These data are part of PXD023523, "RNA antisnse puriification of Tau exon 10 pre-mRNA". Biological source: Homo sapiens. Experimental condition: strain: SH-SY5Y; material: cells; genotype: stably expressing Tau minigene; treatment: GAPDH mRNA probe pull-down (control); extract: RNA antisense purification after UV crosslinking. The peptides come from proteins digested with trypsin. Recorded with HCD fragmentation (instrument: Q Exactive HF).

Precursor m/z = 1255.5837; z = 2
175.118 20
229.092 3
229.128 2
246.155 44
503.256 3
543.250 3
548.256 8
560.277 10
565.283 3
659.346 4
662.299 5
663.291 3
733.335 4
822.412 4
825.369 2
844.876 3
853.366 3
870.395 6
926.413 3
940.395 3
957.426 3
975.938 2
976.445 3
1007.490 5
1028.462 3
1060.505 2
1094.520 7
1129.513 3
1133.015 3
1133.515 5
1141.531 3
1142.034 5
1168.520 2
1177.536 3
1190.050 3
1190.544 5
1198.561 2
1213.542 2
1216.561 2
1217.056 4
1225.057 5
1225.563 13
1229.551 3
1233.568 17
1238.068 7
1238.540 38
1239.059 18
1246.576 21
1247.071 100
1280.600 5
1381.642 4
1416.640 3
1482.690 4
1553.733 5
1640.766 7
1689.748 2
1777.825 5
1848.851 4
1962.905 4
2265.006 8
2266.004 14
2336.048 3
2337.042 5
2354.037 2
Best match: NNYRNAHSATTWSGQYVGGAEAR [0.99]
Modified residues: none; Chemical formula: C106H156N36O36; Calculated monoisotopic mass: 2509.1483 Da; Mass error: +1.8 ppm; Bonds covered: 18 of 22; From protein: Streptavidin (P22629); Measured neutral mass: 2509.153 Da; Residues the ladder does not order: Y3-R4, G14-Q15, G19-E21
Peak assignments:
y1: 175.118
b2: 229.092
y2-NH3: 229.128
y2: 246.155
y5: 503.256
y6-NH3: 543.250
b4: 548.256
y6: 560.277
y7: 659.346
b5: 662.299
b6: 733.335
y8: 822.412
b15 2+: 844.876
b7-NH3: 853.366
b7: 870.395
b16 2+: 926.413
b8-NH3: 940.395
b8: 957.426
b17 2+: 975.938
b17 2+ iso1: 976.445
y10: 1007.490
b9: 1028.462
y11: 1094.520
b10: 1129.513
b21 2+: 1133.015
b21 2+ iso1: 1133.515
y21 2+: 1141.531
y21 2+ iso1: 1142.034
b22 2+: 1168.520
y22-NH3 2+: 1190.050
y22-NH3 2+ iso1: 1190.544
y22 2+: 1198.561
b11-NH3: 1213.542
parent-H2O 2+: 1246.576
parent-NH3 2+: 1247.071
y12: 1280.600
y13: 1381.642
b12: 1416.640
y14: 1482.690
y15: 1553.733
y16: 1640.766
y17: 1777.825
y18: 1848.851
y19: 1962.905
b21: 2265.006
b21 iso1: 2266.004
b22: 2336.048
b22 iso1: 2337.042